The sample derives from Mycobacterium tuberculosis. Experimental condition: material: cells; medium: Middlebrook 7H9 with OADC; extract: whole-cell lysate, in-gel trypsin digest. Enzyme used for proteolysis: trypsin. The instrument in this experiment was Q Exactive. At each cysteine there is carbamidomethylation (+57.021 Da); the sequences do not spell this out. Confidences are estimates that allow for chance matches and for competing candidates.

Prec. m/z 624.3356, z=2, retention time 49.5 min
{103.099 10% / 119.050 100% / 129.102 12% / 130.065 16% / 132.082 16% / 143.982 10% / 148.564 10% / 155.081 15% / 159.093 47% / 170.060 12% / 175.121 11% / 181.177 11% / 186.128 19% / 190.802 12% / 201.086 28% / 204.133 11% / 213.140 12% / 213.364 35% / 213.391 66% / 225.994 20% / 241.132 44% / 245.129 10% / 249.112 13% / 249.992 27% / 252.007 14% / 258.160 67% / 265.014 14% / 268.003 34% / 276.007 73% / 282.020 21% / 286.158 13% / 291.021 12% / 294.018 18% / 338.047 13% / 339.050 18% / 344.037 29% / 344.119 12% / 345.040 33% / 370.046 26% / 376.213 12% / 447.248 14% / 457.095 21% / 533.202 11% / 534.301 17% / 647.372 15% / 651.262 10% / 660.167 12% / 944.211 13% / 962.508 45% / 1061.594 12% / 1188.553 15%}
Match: WVDSLLSATAGK
Probability correct: 99%
Molecular formula: C56H90N14O18; Mass error: +0.7 ppm; Intensity explained: 21%; Bonds covered: 6 of 11; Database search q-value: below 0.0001; From protein: Uncharacterized protein Rv1324 (Rv1324, P9WG61); Residues: 145-156; Protein's organism: Mycobacterium tuberculosis
Annotated peaks:
- 129.102: y(1)-H2O+
- 159.093: imm(W)
- 204.133: y(2)+
- 258.160: a(2)+
- 286.158: b(2)+
- 376.213: y(4)+
- 447.248: y(5)+
- 647.372: y(7)+
- 962.508: y(10)+
- 1061.594: y(11)+